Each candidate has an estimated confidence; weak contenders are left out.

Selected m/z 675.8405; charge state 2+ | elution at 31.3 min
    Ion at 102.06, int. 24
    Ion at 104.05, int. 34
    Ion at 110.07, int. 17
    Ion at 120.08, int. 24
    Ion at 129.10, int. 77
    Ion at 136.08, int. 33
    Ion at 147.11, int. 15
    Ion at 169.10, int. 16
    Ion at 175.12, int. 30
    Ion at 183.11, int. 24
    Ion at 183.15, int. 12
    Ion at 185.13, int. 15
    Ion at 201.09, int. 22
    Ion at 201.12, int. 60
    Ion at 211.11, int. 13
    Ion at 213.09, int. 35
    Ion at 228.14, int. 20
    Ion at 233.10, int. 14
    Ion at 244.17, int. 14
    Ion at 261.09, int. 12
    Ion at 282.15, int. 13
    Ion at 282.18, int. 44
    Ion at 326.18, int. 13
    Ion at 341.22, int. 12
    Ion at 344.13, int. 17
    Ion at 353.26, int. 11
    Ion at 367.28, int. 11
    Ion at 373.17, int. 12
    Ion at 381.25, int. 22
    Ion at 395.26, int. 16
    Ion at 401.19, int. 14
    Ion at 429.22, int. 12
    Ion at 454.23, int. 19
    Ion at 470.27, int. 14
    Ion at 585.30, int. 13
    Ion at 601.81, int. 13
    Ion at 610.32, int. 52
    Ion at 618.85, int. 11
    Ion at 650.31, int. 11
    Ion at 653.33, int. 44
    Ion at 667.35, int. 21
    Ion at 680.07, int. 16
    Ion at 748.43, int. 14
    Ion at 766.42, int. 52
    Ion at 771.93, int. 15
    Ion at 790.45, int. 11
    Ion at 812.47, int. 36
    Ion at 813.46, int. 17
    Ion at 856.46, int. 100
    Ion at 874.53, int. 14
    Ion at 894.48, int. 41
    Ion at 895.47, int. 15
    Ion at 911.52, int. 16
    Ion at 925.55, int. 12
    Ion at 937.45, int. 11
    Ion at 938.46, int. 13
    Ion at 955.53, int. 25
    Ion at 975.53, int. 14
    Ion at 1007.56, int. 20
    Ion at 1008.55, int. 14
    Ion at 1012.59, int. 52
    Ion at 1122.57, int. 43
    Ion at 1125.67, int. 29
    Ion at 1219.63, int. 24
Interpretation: MPDLQLYDLSR
Posterior probability: 0.99
Other contenders: none close
PTMs: none
Bond coverage: 7 of 10
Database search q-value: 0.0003
Taxon: Acididesulfobacillus acetoxydans
Observed mass: 1349.666 Da
Peak labels:
ion	m/z
M immonium	104.05
Y immonium	136.08
y1	175.12
internal PDL	326.18
b3	344.13
internal PDLQ	454.23
y10-NH3(2+)	601.81
y10(2+)	610.32
y5	653.33
y6	766.42
y7	894.48
y8	1007.56
y9	1122.57
y10	1219.63

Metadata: This one is from Acididesulfobacillus acetoxydans. Proteins were cut into peptides with trypsin. Precursors were fragmented using HCD; instrument: Orbitrap Exploris 480.